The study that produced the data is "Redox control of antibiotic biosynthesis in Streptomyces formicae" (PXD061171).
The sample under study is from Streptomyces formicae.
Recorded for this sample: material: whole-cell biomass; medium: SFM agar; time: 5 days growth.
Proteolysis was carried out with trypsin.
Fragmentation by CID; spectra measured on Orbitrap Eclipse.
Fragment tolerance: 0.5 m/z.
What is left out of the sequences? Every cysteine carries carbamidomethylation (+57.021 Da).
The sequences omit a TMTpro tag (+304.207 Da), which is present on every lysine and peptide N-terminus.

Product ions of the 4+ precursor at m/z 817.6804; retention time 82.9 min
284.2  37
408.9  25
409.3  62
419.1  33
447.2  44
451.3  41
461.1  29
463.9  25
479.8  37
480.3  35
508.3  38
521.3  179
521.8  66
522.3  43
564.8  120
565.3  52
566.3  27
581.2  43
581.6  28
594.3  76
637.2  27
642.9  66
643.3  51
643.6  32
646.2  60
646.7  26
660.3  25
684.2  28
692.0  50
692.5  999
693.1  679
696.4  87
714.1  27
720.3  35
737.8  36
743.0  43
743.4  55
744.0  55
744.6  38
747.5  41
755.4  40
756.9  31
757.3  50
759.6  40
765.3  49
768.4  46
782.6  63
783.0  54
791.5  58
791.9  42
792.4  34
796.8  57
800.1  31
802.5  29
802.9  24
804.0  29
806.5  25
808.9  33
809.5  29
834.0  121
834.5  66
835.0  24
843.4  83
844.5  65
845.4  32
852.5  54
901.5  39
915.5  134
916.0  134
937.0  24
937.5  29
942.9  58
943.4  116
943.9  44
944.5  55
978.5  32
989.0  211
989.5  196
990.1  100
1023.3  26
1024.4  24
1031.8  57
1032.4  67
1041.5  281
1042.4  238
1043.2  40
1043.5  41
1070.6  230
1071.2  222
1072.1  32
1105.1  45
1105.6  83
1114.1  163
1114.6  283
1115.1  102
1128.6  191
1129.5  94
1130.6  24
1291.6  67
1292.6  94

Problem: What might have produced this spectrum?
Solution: YVIGDKVPGEYFYSPTFDTAPHR, near certain

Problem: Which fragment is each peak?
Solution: 409.3 = y(3)+; 480.3 = y(4)+; 696.4 = y(6)+; 843.4 = y(7)+; 1041.5 = y(9)+; 521.3 = y(9)++; 1128.6 = y(10)+; 564.8 = y(10)++; 1291.6 = y(11)+; 943.4 = y(16)++; 852.5 = b(5)+; 692.5 = b(7)++; 834.0 = b(10)++; 915.5 = b(11)++; 989.0 = b(12)++; 1070.6 = b(13)++; 1114.6 = b(14)++; 1042.4 = y(9)+ 13C; 1129.5 = y(10)+ 13C

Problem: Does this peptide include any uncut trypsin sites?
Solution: missed=1; after K6.

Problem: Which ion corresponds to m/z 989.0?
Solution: mz=989.0; ion=b(12)++; description=the first 12 residues (YVIGDKVPGEYF), charge 2+